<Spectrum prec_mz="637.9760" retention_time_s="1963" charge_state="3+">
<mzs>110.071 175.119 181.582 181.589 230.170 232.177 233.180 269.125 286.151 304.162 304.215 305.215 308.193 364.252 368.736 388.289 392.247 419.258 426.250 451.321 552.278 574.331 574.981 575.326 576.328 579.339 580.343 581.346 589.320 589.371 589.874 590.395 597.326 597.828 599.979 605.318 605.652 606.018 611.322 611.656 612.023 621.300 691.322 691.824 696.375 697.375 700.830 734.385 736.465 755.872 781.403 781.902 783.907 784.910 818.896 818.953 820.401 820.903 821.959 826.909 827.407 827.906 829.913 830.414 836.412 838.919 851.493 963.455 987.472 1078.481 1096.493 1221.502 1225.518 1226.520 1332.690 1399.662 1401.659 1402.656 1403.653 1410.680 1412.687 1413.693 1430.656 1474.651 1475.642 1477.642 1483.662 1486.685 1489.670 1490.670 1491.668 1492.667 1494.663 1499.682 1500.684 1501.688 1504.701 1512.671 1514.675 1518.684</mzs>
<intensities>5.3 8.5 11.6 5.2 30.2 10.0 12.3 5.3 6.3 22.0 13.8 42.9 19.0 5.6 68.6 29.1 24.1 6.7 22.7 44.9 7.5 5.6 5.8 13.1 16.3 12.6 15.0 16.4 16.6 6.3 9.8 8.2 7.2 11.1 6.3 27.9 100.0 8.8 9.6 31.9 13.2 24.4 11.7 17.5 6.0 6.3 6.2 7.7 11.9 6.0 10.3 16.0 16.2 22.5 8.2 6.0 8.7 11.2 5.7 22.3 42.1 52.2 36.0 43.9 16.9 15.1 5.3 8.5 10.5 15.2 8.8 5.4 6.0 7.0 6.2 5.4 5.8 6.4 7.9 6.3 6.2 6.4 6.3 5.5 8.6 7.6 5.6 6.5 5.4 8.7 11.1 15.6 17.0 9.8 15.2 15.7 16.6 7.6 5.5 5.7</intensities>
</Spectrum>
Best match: (+304.21)-SC(+57.02)S(+79.97)INDDERK(+304.21), probability 99%
Mods: a TMTpro tag on the N-terminus, carbamidomethylation on C2, phosphorylation on S3 and a TMTpro tag on K10 | Calculated mass: 1910.9054 Da | Mass error: +0.4 ppm | Protein's organism: Plasmodium falciparum | Neutral mass: 1910.906 Da
Fragment matches:
y2++: 304.215
cleaved tag: 305.215
a1: 364.252
y3++: 368.736
b1: 392.247
y4++: 426.250
y1: 451.321
b2: 552.278
y2-NH3: 590.395
y7++: 597.326
parent-H3PO4+++: 605.318
b3-H3PO4: 621.300
b4-H3PO4: 734.385
y3: 736.465
y4: 851.493
b6-H3PO4: 963.455
b7-H3PO4: 1078.481

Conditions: The sample was taken from Plasmodium falciparum 3D7. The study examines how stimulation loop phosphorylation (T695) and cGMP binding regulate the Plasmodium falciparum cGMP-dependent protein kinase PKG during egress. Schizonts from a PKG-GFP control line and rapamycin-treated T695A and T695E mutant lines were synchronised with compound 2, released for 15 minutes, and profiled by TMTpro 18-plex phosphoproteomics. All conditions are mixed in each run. Experimental condition: strain: 3D7; material: schizonts; treatment: compound 2 for 2 h then washout for 15 min; extract: phosphopeptides (SMOAC TiO2 and Fe-NTA), high pH reversed-phase fraction; tmt mix: PKG-GFP control, pkg T695A and pkg T695E lines (rapamycin treated), 3 biological x 2 technical replicates; fraction: 4. Proteins were proteolysed with trypsin. The measurements used Orbitrap Eclipse as the mass spectrometer and HCD for fragmentation.